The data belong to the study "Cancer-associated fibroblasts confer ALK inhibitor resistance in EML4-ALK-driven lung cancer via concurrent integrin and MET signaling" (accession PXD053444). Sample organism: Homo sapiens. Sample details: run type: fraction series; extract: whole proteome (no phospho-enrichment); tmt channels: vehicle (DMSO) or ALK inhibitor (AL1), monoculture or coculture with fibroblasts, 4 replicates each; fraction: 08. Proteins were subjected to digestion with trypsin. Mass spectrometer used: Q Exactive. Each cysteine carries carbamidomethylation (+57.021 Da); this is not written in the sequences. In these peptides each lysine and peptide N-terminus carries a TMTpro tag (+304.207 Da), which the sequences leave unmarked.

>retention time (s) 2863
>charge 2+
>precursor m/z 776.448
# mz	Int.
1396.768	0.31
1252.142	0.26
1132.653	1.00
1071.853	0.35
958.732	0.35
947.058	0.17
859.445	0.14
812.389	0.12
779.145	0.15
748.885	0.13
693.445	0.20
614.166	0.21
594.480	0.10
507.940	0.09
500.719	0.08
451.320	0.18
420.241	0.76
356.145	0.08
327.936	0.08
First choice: DPGAVDLEK (confidence 90%)
PTMs: only the fixed ones | Elemental formula: C56[13C]14H116N12[15N]4O22 | Calculated monoisotopic mass: 1550.8801 Da | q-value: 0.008 | Taxon: Homo sapiens | Precursor neutral mass: 1550.881 Da
Fragment assignments: 451.320 (y1), 693.445 (y3), 1132.653 (y8), 420.241 (b1), 859.445 (b6)